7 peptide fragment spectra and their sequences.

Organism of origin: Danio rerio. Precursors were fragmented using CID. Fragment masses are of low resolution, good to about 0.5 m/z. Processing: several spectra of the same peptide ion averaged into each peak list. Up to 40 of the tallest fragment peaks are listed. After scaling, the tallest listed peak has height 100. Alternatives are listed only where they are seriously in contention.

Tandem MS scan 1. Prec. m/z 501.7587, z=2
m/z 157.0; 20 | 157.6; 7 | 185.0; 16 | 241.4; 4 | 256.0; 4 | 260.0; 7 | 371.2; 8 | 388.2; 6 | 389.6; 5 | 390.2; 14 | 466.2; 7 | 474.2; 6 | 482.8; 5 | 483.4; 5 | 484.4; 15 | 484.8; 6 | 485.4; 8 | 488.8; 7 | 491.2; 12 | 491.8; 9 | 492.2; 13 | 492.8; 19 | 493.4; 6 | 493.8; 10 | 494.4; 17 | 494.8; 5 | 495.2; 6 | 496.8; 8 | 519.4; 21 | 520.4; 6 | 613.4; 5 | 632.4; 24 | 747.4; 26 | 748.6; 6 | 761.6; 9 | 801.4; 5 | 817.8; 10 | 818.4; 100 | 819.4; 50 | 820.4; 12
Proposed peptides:
#1 AIADLENEK 0.99
Fragment matches: 371.2 -> b4, 390.2 -> y3, 484.4 -> b5, 492.8 -> precursor-H2O++, 519.4 -> y4, 520.4 -> y4 iso1, 613.4 -> b6, 632.4 -> y5, 747.4 -> y6, 748.6 -> y6 iso1, 801.4 -> y7-NH3, 818.4 -> y7, 819.4 -> y7 iso1

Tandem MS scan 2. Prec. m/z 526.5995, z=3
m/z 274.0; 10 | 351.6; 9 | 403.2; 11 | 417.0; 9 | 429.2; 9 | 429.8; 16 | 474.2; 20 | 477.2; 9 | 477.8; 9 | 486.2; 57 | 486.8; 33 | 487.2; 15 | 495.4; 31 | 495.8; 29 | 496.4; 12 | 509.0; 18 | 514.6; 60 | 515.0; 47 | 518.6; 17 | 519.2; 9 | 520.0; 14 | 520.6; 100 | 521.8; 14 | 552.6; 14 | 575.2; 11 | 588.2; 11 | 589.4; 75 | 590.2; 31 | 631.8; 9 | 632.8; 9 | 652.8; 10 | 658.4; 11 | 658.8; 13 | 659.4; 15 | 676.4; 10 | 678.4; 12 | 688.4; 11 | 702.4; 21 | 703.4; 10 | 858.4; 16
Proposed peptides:
#1 IIDSMQSTLDAEVR 0.99
Fragment matches: 274.0 -> y2, 403.2 -> y3, 429.2 -> b4, 474.2 -> y4, 486.2 -> b9-H2O++, 495.4 -> b9++, 520.6 -> precursor-H2O+++, 575.2 -> y10++, 588.2 -> b11++, 589.4 -> y5, 652.8 -> b12++, 676.4 -> y12++, 688.4 -> b6, 702.4 -> y6, 703.4 -> y6 iso1, 858.4 -> b8-H2O

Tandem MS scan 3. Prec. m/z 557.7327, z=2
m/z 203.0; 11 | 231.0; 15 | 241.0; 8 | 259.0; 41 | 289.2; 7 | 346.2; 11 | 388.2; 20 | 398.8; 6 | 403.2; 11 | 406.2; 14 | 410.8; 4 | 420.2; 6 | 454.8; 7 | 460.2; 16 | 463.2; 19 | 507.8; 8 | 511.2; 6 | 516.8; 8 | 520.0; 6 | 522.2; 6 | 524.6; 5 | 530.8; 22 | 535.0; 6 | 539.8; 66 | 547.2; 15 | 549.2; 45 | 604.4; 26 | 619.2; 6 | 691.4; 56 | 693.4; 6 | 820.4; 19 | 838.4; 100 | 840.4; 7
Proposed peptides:
#1 (+42.01)-FSM(+15.99)SGSGGGGGR 0.99
Fragment matches: 231.0 -> y6++, 259.0 -> b2-H2O, 289.2 -> y3, 346.2 -> y4, 403.2 -> y5, 406.2 -> b3-H2O, 410.8 -> y10-H2O++, 460.2 -> y6, 463.2 -> y11++, 511.2 -> b4, 547.2 -> y7, 604.4 -> y8, 691.4 -> y9, 820.4 -> y10-H2O, 838.4 -> y10

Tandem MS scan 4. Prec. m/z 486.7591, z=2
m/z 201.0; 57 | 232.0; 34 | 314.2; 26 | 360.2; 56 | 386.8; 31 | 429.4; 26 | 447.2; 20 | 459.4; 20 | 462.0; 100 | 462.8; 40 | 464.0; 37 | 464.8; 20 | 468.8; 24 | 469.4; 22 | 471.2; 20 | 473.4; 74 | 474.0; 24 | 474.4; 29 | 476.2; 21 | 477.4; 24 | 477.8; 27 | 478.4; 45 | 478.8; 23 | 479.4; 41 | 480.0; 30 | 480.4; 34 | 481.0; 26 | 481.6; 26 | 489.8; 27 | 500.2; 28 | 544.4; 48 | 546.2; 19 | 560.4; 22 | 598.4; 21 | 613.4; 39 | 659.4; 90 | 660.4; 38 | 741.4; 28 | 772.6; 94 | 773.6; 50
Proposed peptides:
#1 AELDALQGR 0.99
Fragment matches: 201.0 -> b2, 232.0 -> y2, 314.2 -> b3, 360.2 -> y3, 386.8 -> y7++, 429.4 -> b4, 473.4 -> y4, 477.8 -> precursor-H2O++, 500.2 -> b5, 544.4 -> y5, 613.4 -> b6, 659.4 -> y6, 660.4 -> y6 iso1, 741.4 -> b7, 772.6 -> y7, 773.6 -> y7 iso1

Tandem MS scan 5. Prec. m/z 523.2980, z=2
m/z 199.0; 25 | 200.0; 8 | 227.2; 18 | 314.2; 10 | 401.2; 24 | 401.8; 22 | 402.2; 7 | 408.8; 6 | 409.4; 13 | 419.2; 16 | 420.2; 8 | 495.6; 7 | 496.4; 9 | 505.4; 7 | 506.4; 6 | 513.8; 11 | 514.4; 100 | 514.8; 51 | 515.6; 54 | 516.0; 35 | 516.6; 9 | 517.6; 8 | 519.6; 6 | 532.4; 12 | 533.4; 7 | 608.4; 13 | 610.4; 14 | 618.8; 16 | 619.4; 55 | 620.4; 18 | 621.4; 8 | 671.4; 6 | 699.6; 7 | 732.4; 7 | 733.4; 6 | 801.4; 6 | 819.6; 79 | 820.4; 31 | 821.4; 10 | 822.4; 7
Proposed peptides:
#1 LLSLSLEDR 0.99
Fragment matches: 227.2 -> b2, 314.2 -> b3, 401.2 -> y3-H2O or y7-H2O++, 409.4 -> b4-H2O, 419.2 -> y3, 496.4 -> b5-H2O, 532.4 -> y4, 619.4 -> y5, 620.4 -> y5 iso1, 732.4 -> y6, 801.4 -> y7-H2O, 819.6 -> y7, 820.4 -> y7 iso1

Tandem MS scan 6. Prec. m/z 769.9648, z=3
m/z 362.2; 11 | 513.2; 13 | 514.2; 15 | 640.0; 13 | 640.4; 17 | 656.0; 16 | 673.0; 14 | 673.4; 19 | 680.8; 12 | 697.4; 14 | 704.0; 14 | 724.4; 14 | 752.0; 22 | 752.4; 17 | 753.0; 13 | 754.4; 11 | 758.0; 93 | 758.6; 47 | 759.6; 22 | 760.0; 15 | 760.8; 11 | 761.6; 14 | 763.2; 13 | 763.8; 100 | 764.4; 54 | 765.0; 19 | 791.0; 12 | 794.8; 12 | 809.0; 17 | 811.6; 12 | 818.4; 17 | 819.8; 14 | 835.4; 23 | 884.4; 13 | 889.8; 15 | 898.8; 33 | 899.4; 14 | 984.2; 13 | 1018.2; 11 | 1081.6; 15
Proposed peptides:
#1 INDGIC(+57.02)DC(+57.02)C(+57.02)DTTDEYNSGAK 0.90
Fragment matches: 362.2 -> y4, 513.2 -> b5, 673.4 -> b6, 680.8 -> y12++, 763.8 -> precursor-H2O+++, 818.4 -> y14++, 835.4 -> b14++, 898.8 -> y15++, 1081.6 -> b19++

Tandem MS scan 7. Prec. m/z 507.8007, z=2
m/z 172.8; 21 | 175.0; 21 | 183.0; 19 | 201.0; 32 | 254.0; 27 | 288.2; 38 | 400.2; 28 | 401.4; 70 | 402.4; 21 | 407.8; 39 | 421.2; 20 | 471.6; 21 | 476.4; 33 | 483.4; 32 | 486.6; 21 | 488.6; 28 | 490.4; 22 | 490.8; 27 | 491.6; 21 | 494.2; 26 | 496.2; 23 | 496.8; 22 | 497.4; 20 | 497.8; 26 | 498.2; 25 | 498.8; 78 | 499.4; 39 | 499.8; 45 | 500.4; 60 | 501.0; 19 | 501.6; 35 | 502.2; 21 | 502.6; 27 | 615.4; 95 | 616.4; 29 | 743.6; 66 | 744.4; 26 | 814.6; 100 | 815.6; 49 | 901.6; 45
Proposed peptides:
#1 LSAQDVLLR 0.99
Fragment matches: 175.0 -> y1, 183.0 -> b2-H2O, 201.0 -> b2, 254.0 -> b3-H2O, 288.2 -> y2, 400.2 -> b4, 401.4 -> y3, 402.4 -> y3 iso1, 407.8 -> y7++, 498.2 -> b5-NH3, 498.8 -> precursor-H2O++, 500.4 -> y4, 615.4 -> y5, 616.4 -> y5 iso1, 743.6 -> y6, 744.4 -> y6 iso1, 814.6 -> y7, 815.6 -> y7 iso1, 901.6 -> y8